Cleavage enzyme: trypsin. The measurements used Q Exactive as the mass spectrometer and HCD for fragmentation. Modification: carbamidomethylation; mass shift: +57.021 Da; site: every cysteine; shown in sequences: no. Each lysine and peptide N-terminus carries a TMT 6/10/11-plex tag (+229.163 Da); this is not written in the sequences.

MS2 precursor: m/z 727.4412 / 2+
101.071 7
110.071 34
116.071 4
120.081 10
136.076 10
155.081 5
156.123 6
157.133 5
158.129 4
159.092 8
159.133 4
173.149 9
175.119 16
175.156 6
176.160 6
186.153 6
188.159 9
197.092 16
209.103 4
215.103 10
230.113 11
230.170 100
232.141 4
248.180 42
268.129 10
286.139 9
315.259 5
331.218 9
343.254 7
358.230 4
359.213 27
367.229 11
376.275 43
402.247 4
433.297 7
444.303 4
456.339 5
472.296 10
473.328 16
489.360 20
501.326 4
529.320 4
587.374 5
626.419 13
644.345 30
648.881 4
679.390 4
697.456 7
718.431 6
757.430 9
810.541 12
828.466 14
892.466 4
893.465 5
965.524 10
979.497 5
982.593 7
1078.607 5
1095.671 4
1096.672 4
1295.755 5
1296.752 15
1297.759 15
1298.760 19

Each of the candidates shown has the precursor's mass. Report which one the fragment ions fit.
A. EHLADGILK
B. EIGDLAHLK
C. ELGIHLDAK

B, namely EIGDLAHLK. Compare the matched b and y ions: 6 for A, 15 for B and 7 for C.

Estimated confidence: confident, 99%
Peak annotations: 376.275 -> y1+ | 489.360 -> y2+ | 626.419 -> y3+ | 697.456 -> y4+ | 810.541 -> y5+ | 982.593 -> y7+ | 1095.671 -> y8+ | 359.213 -> b1+ | 472.296 -> b2+ | 529.320 -> b3+ | 644.345 -> b4+ | 757.430 -> b5+ | 828.466 -> b6+ | 965.524 -> b7+ | 1078.607 -> b8+ | 331.218 -> a1+ | 444.303 -> a2+ | 501.326 -> a3+ | 718.431 -> p-H2O++ | 286.139 -> internal IGD | 110.071 -> Imm-H | 230.170 -> cleaved tag | 1096.672 -> y8+ isotope